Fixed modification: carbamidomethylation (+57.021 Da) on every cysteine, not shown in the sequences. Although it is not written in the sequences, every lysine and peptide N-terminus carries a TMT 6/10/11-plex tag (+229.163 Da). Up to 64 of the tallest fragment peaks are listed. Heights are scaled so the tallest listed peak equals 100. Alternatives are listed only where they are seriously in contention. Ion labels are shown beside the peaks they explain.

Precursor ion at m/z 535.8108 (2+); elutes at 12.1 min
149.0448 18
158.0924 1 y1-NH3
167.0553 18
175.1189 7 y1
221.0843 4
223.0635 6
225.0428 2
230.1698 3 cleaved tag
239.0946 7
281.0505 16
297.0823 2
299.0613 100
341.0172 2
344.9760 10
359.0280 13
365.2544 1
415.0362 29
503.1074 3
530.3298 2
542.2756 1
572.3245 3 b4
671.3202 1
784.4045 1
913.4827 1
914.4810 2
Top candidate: AEAAPQVR
Match confidence: 0.60
Precursor neutral mass: 1069.607 Da

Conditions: Organism: Oceanidesulfovibrio marinus. The digesting enzyme was trypsin. The peptide ions were fragmented by HCD; the mass spectrometer was Q Exactive Plus.